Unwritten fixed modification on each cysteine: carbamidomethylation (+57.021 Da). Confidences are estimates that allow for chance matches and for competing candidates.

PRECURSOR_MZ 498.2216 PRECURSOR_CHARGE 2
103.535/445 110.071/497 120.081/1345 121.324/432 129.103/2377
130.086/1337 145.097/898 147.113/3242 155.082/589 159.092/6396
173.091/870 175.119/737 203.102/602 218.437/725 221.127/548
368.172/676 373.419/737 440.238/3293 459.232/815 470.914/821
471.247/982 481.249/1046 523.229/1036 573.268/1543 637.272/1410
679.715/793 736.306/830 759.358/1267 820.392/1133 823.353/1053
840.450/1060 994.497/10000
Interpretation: ATWNSNM[Oxidation]R
Confidence: very high
Molecular formula: C40H62N14O14S
Organism: Drosophila melanogaster
Measured neutral mass: 994.429 Da
Fragment ions: y1 175.119, y4 523.229, y5 637.272, y6 823.353, b2 173.091, y4-CH4SO 459.232, b2-H2O 155.082, a2 145.097, immonium W 159.092

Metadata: The sample comes from Drosophila melanogaster. Sample conditions: strain: w1118; material: sperm from seminal vesicles; time: 7 days old; medium: cornmeal medium. Digested with trypsin. Acquisition was done on Q Exactive.